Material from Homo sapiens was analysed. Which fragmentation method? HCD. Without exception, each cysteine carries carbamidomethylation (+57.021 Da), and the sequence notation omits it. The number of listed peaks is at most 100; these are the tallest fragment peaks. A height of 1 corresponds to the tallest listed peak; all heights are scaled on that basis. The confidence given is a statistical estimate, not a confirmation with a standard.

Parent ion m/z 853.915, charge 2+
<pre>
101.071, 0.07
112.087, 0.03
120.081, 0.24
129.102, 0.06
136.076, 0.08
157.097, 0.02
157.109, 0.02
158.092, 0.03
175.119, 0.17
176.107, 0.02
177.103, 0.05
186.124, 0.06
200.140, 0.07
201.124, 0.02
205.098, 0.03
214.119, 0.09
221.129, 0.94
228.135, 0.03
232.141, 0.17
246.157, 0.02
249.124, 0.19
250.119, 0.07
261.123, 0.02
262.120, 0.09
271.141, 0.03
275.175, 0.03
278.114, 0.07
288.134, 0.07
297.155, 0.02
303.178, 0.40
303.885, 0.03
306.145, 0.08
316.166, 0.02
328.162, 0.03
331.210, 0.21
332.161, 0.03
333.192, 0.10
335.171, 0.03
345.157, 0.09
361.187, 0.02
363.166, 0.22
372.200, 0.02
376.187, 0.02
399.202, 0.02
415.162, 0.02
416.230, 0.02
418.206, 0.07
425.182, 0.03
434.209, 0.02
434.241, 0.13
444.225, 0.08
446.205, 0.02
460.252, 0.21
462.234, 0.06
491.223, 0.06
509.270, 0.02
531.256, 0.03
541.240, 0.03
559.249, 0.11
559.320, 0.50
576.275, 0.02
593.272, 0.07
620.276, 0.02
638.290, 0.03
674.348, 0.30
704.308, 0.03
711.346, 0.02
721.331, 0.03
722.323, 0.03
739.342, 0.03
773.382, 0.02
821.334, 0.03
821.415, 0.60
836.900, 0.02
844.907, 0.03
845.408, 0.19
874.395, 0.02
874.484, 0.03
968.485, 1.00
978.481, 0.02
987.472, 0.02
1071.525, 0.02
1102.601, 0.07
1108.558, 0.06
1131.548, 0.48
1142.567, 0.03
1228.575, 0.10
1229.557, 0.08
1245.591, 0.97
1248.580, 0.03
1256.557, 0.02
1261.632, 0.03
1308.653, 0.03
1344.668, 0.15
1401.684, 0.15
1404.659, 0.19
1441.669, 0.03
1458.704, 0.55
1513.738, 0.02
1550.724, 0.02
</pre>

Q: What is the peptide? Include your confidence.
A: TFGGVNYFFDVEVGR
Chance of being right: 99%

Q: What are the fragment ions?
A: 175.12 is y1; 232.14 is y2; 331.21 is y3; 460.25 is y4; 559.32 is y5; 674.35 is y6; 821.42 is y7; 968.49 is y8; 1131.55 is y9; 1245.59 is y10; 1344.67 is y11; 1401.68 is y12; 1458.70 is y13; 249.12 is b2; 306.15 is b3; 363.17 is b4; 462.23 is b5; 576.28 is b6; 739.34 is b7; 157.11 is y1-H2O; 158.09 is y1-NH3; 1228.58 is y10-NH3; 1441.67 is y13-NH3; 288.13 is b3-H2O; 345.16 is b4-H2O; 444.23 is b5-H2O; 559.25 is b6-NH3; 721.33 is b7-H2O; 1229.56 is b11-H2O; 221.13 is a2; 335.17 is a4; 434.24 is a5; 711.35 is a7; 844.91 is prec-H2O²⁺; 845.41 is prec-NH3²⁺; 129.10 is int(GV-CO); 157.10 is int(GV); 177.10 is int(FG-CO); 186.12 is int(VN-CO); 205.10 is int(FG); 214.12 is int(VN); 250.12 is int(NY-CO); 262.12 is int(FGG); 271.14 is int(GVN); 278.11 is int(NY); 328.16 is int(GGVN); 361.19 is int(FGGV); 425.18 is int(NYF); 112.09 is imm R-NH3; 120.08 is imm F; 136.08 is imm Y

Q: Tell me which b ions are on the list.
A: b2, b3, b4, b5, b6 and b7.